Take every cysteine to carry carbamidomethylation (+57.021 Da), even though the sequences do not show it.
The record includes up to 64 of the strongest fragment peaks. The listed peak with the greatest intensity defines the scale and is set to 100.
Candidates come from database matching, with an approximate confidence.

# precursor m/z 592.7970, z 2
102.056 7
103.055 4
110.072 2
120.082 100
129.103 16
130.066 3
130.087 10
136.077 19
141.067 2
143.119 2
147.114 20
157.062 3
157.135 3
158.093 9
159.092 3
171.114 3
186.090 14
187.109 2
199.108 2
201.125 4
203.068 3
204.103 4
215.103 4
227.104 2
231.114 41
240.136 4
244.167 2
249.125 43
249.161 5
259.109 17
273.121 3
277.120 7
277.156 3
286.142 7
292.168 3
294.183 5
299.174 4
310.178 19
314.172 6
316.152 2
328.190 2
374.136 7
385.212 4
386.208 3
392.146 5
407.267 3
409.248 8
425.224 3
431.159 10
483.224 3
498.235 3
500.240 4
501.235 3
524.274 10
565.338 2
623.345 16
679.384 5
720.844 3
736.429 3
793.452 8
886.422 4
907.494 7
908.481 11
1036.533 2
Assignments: 147.114 y1 +K, 425.224 y3 +FM, 886.422 y7, 186.090 b2 +NA, 299.174 b3 +I, 129.103 y1-H2O, 130.087 y1-NH3, 158.093 a2, 102.056 E immonium, 120.082 F immonium
ID: NAIFNAEFMK [high, 90%]
Chemical formula: C54H81N13O15S; Precursor error: +8.3 ppm; Share of listed intensity explained: 34%; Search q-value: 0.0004; Species: Candida albicans; Precursor neutral mass: 1183.579 Da; Order taken from the database: N1-A2, F4-E7, F8-M9

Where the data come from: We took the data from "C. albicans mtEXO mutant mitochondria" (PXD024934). Biological source: Candida albicans. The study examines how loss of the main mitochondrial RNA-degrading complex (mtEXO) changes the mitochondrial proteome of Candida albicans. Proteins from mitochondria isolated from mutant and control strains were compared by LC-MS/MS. Proteolysis: trypsin. Acquired on LTQ Orbitrap Elite with HCD.